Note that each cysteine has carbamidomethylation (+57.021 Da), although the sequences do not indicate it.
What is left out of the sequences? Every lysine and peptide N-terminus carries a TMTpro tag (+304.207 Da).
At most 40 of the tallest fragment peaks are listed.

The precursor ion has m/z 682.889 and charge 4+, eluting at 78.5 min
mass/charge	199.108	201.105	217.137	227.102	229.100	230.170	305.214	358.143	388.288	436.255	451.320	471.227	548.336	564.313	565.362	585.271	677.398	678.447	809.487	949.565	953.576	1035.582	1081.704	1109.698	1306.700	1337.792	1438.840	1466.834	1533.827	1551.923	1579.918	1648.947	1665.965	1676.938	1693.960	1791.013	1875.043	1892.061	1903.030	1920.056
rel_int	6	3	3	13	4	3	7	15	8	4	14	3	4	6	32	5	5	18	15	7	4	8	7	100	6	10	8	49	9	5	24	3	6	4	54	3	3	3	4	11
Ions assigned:
y1 451.320
y2 565.362
y3 678.447
y4 809.487
y6 1035.582
b1 436.255
b2 564.313
b3 677.398
b4 1109.698
b6 1337.792
b7 1466.834
b8 1579.918
b9 1693.960
b10 1791.013
b11 1920.056
y2-NH3 548.336
b9-NH3 1676.938
b11-NH3 1903.030
a4 1081.704
a7 1438.840
a8 1551.923
a9 1665.965
a11 1892.061
int. PE-CO 199.108
int. PM-CO 201.105
int. PE 227.102
int. PM 229.100
int. PME 358.143
int. PMEI 471.227
int. PMEIN 585.271
intact tag 305.214
Matches:
1) MQLKPMEINPEMLNK (secure, 99%)
Backbone bonds with an ion: 13 of 14 | Species: Rattus norvegicus | Neutral mass: 2727.527 Da

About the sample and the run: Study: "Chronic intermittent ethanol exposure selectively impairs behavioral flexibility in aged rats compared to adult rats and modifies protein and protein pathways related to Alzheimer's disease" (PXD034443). The origin of the sample is Rattus norvegicus. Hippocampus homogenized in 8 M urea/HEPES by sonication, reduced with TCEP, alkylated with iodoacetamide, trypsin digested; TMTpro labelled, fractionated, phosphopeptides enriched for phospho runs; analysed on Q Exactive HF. The sample: material: hippocampus; time: aged (70 weeks old at start); tmt mix: ethanol gavage and water gavage rats; fraction: 15. Proteins were subjected to digestion with trypsin. Spectrometer: Q Exactive HF.